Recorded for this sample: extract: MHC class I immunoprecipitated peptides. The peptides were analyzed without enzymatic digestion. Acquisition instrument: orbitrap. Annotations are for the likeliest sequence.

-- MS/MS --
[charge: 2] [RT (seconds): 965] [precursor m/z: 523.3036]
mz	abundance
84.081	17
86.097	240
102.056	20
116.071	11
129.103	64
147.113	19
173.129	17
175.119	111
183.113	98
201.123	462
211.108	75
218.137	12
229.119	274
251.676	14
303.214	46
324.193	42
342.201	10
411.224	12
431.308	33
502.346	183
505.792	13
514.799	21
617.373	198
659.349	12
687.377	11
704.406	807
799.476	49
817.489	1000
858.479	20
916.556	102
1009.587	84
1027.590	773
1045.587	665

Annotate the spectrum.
[(175.119, "y1"), (303.214, "y2"), (431.308, "y3"), (502.346, "y4"), (251.676, "y4++"), (617.373, "y5"), (704.406, "y6"), (817.489, "y7"), (916.556, "y8"), (229.119, "b2"), (342.201, "b3"), (687.377, "y6-NH3"), (799.476, "y7-H2O"), (211.108, "b2-H2O"), (324.193, "b3-H2O"), (411.224, "b4-H2O"), (102.056, "a1"), (201.123, "a2"), (84.081, "immonium K-NH3"), (86.097, "immonium L/I")]

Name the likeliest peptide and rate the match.
1. EVLSDAKKR 99%